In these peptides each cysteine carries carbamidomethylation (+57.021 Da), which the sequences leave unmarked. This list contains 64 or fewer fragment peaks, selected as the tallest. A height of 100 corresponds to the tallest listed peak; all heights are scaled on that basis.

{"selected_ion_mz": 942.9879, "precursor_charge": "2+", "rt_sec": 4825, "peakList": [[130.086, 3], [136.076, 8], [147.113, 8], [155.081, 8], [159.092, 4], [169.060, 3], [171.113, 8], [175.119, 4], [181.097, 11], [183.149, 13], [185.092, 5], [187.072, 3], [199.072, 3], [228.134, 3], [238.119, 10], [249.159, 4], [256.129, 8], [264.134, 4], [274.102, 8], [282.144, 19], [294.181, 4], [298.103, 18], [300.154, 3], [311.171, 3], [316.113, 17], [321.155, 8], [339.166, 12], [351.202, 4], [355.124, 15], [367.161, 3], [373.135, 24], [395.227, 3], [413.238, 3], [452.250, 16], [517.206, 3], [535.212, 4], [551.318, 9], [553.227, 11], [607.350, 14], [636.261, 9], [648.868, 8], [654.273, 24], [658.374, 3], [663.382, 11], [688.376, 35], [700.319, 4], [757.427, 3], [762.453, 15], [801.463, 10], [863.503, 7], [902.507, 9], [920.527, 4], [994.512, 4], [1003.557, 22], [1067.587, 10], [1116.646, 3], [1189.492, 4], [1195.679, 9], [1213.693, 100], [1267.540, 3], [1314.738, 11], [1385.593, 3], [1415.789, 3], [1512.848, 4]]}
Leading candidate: [+42.0106]-GSEGPTTPITTIHVTGFK (confident, 99%)
Molecular formula: C84H133N21O28
Calculated monoisotopic mass: 1883.9629 Da
Error: -0.9 ppm
Cleavages seen: 16 of 17
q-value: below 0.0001
Taxon: Cajanus cajan
Neutral mass: 1883.961 Da
Fragment assignments:
| m/z | ion |
|---|---|
| 130.086 | y(1)-NH3+ |
| 147.113 | y(1)+ |
| 155.081 | GP internal |
| 169.060 | b(2)-H2O+ |
| 187.072 | b(2)+ |
| 238.119 | GPT-H2O internal |
| 256.129 | GPT internal |
| 274.102 | SEG internal |
| 282.144 | PTT-H2O internal |
| 294.181 | y(2)+ |
| 298.103 | b(3)-H2O+ |
| 300.154 | PTT internal |
| 316.113 | b(3)+ |
| 351.202 | y(3)+ |
| 355.124 | b(4)-H2O+ |
| 373.135 | b(4)+ |
| 413.238 | TTPI internal |
| 452.250 | y(4)+ |
| 551.318 | y(5)+ |
| 553.227 | b(6)-H2O+ |
| 607.350 | y(11)++ |
| 648.868 | y(12)-H2O++ |
| 654.273 | b(7)-H2O+ |
| 663.382 | PITTIH internal |
| 688.376 | y(6)+ |
| 801.463 | y(7)+ |
| 902.507 | y(8)+ |
| 1003.557 | y(9)+ |
| 1116.646 | y(10)+ |
| 1195.679 | y(11)-H2O+ |
| 1213.693 | y(11)+ |
| 1314.738 | y(12)+ |
| 1415.789 | y(13)+ |
| 1512.848 | y(14)+ |

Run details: Sample organism: Cajanus cajan. Recorded for this sample: material: leaf. The proteins underwent trypsin digestion. The measurements were made on Q Exactive HF.